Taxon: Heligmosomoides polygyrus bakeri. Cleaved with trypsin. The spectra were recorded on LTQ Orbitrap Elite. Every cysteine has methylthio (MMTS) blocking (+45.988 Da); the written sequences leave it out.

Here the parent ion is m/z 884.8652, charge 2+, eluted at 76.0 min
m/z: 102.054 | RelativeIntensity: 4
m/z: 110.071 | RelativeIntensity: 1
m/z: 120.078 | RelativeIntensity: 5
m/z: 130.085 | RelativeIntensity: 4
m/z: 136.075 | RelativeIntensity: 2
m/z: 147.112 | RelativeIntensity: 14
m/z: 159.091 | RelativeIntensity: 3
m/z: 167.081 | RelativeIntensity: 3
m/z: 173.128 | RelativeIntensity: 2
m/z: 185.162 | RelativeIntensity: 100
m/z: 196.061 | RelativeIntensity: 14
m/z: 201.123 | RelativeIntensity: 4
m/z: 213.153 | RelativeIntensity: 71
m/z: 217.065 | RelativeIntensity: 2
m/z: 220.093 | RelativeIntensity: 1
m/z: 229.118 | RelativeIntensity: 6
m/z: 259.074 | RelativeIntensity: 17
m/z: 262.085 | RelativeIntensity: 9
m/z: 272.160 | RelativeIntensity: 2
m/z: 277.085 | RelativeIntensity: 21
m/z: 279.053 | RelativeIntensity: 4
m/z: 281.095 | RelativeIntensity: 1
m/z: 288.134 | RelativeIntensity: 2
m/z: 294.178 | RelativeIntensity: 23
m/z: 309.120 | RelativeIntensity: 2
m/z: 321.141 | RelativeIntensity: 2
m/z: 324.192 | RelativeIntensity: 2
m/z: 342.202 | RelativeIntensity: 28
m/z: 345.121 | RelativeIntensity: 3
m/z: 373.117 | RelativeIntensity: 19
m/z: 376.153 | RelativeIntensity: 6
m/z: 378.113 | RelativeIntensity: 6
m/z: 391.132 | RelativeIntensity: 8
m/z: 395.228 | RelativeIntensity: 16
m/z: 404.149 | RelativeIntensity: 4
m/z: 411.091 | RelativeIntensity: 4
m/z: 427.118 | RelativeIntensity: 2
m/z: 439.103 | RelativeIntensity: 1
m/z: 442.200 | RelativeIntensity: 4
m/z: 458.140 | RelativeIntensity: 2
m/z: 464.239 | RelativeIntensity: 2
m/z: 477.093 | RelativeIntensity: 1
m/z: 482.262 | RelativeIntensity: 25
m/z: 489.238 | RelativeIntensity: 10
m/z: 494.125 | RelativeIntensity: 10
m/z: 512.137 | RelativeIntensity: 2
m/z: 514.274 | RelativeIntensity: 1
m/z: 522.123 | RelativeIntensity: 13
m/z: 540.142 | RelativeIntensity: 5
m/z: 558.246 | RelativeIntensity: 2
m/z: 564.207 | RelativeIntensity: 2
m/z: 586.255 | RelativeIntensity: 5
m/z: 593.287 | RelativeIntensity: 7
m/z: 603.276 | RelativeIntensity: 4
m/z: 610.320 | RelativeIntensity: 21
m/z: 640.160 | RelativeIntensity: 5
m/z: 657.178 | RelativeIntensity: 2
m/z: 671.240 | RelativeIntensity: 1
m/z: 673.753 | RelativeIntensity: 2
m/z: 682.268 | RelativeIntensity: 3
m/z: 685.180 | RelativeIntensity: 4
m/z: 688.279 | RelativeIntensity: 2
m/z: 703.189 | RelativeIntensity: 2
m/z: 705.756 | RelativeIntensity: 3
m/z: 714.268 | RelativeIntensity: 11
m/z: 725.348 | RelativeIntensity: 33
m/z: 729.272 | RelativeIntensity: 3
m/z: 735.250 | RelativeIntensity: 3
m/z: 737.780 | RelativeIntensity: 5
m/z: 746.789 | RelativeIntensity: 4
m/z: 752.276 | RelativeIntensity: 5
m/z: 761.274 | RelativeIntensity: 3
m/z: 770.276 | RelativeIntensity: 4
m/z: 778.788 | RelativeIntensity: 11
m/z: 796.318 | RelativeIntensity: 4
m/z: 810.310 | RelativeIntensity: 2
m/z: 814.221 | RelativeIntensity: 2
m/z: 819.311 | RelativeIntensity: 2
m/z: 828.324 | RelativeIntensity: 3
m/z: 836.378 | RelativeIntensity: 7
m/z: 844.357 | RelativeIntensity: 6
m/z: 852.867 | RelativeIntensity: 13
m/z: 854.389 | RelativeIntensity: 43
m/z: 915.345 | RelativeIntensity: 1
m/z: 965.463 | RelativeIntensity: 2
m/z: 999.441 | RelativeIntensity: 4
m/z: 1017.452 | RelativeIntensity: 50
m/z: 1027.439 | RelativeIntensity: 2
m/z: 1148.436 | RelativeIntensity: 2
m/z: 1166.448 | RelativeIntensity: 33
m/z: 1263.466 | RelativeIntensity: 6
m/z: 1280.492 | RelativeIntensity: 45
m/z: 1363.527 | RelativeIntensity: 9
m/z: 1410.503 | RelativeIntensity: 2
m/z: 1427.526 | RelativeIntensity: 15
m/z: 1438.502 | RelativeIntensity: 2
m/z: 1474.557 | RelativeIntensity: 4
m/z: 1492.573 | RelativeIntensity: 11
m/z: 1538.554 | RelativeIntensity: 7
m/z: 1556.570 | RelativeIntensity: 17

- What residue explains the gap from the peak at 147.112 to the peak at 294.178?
  Difference 147.066, in line with phenylalanine (F) (residue mass 147.068).

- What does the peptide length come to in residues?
  Its length is 14 residues.

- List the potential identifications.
  LVEM(ox)NCYEDQSTFK, 99%

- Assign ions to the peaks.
  147.112 y(1), 294.178 y(2), 395.228 y(3), 482.262 y(4), 610.320 y(5), 725.348 y(6), 854.389 y(7), 1017.452 y(8), 1166.448 y(9), 1280.492 y(10), 1427.526 y(11), 714.268 y(11)^2, 1556.570 y(12), 778.788 y(12)^2, 828.324 y(13)^2, 342.202 b(3), 489.238 b(4), 603.276 b(5), 752.276 b(6), 915.345 b(7), 130.085 y(1)-17, 593.287 y(5)-17, 836.378 y(7)-18, 999.441 y(8)-18, 1148.436 y(9)-18, 1263.466 y(10)-17, 1363.527 y(11)-64, 1410.503 y(11)-17, 682.268 y(11)-64^2, 705.756 y(11)-17^2, 1492.573 y(12)-64, 1538.554 y(12)-18, 746.789 y(12)-64^2, 770.276 y(12)-17^2, 796.318 y(13)-64^2, 819.311 y(13)-18^2, 324.192 b(3)-18, 586.255 b(5)-17, 688.279 b(6)-64, 735.250 b(6)-17, 185.162 a(2), 852.867 precursor-64^2, 201.123 int. VE-28, 229.118 int. VE, 259.074 int. EM(ox)-18, 262.085 int. M(ox)N, 277.085 int. EM(ox), 376.153 int. VEM(ox), 102.054 immonium E, 136.075 immonium Y

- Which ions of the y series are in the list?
  y1, y2, y3, y4, y5, y6, y7, y8, y9, y10, y11, y12 and y13.

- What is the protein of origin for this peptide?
  Large ribosomal subunit protein uL10 (HPBE_LOCUS182, A0A183F257), residues 406 to 419; it is shared, with other genes numbering 1.

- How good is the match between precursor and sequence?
  With a calculated m/z of 884.8650, the error comes to +0.3 ppm.

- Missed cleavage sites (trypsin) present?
  None were missed.